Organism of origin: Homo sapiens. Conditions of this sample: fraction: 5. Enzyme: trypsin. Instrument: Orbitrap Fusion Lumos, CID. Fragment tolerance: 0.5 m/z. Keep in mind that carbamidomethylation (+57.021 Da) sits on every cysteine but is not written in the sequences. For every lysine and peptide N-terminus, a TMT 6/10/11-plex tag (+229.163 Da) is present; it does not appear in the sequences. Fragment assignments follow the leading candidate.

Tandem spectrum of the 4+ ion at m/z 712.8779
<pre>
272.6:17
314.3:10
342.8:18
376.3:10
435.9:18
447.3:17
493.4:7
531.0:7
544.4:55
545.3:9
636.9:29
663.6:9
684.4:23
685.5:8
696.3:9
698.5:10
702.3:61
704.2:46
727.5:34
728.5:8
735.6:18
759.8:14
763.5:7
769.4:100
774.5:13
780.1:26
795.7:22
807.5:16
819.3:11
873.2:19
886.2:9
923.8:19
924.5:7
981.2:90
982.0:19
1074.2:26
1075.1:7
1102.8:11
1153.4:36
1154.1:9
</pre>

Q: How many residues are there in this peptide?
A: 21 residues.

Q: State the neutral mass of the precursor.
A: Neutral mass = 4 × (m/z − 1.00728) = 2847.482 Da.

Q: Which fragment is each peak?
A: 376.3 = y1 +K, 447.3 = y2 +A, 544.4 = y3 +P, 531.0 = b8(2+), 698.5 = b11(2+) +GFM, 780.1 = b12(2+) +Y, 873.2 = b13(2+) +W, 923.8 = b14(2+) +T, 981.2 = b15(2+) +D, 1074.2 = b16(2+) +W, 1102.8 = b17(2+) +G, 1153.4 = b18(2+) +T, 684.4 = y5-H2O, 493.4 = y7-H2O(2+), 886.2 = y13-H2O(2+), 702.3 = y5 or y16-H2O(3+), 727.5 = b5 or y10(2+), 545.3 = y3 13C

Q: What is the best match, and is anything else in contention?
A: AIVVDPVHGFMYWTDWGTPAK
Estimated confidence: firm

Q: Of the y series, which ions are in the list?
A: y1, y2 and y3.

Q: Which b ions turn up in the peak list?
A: b8, b11, b12, b13, b14, b15, b16, b17 and b18.

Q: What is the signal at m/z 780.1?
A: At m/z 780.1 the ion is b12(2+), which denotes the first 12 residues (AIVVDPVHGFMY), charge 2+.